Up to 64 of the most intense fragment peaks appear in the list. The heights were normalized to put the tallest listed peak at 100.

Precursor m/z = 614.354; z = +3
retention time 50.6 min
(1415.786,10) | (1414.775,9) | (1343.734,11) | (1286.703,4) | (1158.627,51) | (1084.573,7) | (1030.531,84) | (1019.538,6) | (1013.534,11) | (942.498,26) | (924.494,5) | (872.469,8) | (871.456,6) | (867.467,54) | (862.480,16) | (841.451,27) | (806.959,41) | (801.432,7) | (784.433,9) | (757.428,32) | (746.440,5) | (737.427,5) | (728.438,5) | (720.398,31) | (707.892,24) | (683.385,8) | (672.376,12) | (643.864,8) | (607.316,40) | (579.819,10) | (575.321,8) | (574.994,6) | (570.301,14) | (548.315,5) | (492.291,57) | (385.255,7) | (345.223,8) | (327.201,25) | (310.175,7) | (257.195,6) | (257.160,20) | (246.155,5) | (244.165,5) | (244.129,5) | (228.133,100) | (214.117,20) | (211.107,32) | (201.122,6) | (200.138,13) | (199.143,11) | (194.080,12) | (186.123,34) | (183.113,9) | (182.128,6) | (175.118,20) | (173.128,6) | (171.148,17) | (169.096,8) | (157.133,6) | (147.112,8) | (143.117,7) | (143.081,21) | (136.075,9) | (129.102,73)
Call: VQVVAGKKYFIDFVAR as its M+1 isotope
Estimated probability: 0.90
PTMs: none | Chemical formula: C88H138N22O21 | Cleavages seen: 14 of 15 | From protein: Kininogen-1 (KNG1, P01042) | Residues: 309-324 | Neutral mass: 1840.040 Da (M+1 peak)
Annotated peaks: 175.12 y1, 246.16 y2, 345.22 y3, 492.29 y4, 607.32 y5, 720.40 y6, 867.47 y7, 1030.53 y8, 1158.63 y9, 579.82 y9^2, 643.86 y10^2, 1343.73 y11, 672.38 y11^2, 1414.78 y12, 707.89 y12^2, 757.43 y13^2, 806.96 y14^2, 228.13 b2, 327.20 b3, 862.48 y15-NH3^2, 211.11 b2-NH3, 310.18 b3-NH3, 200.14 a2, 171.15 int VV-CO, 186.12 int GK, 199.14 int VV, 257.16 int AGK, 257.20 int KK, 385.26 int AGKK, 136.08 immonium Y, 1415.79 y12 M+1

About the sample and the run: Taxonomy: Homo sapiens. Proteolysis was carried out with trypsin. The peptide ions were fragmented by HCD.